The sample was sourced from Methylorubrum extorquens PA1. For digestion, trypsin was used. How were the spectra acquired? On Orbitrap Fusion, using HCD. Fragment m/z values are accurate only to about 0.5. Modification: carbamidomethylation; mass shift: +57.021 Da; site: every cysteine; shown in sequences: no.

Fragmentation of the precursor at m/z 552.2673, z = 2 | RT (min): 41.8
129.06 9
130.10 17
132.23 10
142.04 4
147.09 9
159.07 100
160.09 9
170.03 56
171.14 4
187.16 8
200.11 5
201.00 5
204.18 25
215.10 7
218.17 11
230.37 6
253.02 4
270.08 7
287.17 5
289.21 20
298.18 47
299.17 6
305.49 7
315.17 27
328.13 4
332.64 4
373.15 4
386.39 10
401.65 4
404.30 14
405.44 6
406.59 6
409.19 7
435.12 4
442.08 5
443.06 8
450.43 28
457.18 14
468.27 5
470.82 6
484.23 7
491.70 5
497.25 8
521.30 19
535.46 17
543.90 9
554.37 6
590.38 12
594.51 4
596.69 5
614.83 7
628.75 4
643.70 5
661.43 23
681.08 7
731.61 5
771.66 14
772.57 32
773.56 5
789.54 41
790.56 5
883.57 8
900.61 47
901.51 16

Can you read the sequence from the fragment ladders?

A precursor at m/z 552.2673 with charge 2+ means a neutral mass of 1102.520 Da.

Series: y; read from: C-terminus; start: water plus a proton (19.018):
y1 147.09: +128.07 = K/Q
y2 218.17: +71.08 = A
y3 289.21: +71.04 = A
y4 404.30: +115.09 = D
y5 590.38: +186.08 = W
y6 661.43: +71.05 = A
y7 789.54: +128.11 = K/Q
Spacing between the final y ion and MH+: 313.99 = a mass that would fit K/Q + W

So far the sequence reads <gap 313.99>(K/Q)AWDAA(K/Q), with masses in place of the unread parts.

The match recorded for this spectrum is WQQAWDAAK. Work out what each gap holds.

313.99 = WQ (calculated 314.138)
Whole peptide: calculated 1102.520 Da, measured 1102.520.

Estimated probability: 99%
What each peak is: 147.09 = y(1), 218.17 = y(2), 289.21 = y(3), 404.30 = y(4), 590.38 = y(5), 661.43 = y(6), 789.54 = y(7), 315.17 = b(2), 129.06 = y(1)-H2O, 130.10 = y(1)-NH3, 200.11 = y(2)-H2O, 450.43 = y(8)-H2O(2+), 298.18 = b(2)-NH3, 497.25 = b(4)-NH3, 287.17 = a(2), 386.39 = y(7)-H2O(2+) or y(4)-H2O, 790.56 = y(7) M+1